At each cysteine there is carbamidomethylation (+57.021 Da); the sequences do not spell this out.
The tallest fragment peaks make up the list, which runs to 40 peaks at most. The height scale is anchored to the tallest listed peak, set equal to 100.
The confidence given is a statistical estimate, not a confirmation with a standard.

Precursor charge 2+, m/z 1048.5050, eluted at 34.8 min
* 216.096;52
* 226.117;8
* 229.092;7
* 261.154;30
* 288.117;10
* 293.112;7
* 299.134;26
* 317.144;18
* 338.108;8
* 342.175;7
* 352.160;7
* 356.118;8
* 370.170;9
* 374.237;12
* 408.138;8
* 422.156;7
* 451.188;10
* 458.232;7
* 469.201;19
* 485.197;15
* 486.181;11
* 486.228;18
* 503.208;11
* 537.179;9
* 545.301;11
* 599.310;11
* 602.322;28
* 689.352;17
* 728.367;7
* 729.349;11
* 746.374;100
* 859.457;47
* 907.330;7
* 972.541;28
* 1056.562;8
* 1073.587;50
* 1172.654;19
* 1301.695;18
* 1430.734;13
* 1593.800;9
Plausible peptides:
#1 TNTADYEEVTLIGSGGNINK, 99%
PTMs: none
Formula: C88H142N24O35
Calculated monoisotopic mass: 2095.0069 Da
Cleavages seen: 15 of 19
From protein: Ppx/GppA phosphatase (Fjoh_4534, A5FB83)
Location: 191-210
Fragment ions:
  746.37 y8
  216.10 b2
  1073.59 y11
  859.46 y9
  261.15 y2
  972.54 y10
  602.32 y6
  299.13 b3-18
  1172.65 y12
  1301.70 y13
  317.14 b3
  689.35 y7
  485.20 b5-18
  1430.73 y14
  374.24 y3
  729.35 y8-17
  545.30 y5
  503.21 b5
  486.18 b5-17
  288.12 int. TAD
  537.18 int. DYEE
  1593.80 y15
  370.17 b4-18
  1056.56 y11-17
  408.14 int. DYE
  422.16 int. YEE
  907.33 b8-17
  293.11 int. YE
  229.09 int. GGN
  342.18 int. NIN
  728.37 y8-18

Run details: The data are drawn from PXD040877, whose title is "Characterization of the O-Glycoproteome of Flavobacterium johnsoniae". The sample material stems from Flavobacterium johnsoniae UW101. Recorded for this sample: strain: UW101; material: soluble fraction; extract: SDS-PAGE gel bands, trypsin digest. Digestion of the proteins employed trypsin. The peptides were measured on Orbitrap Fusion Lumos.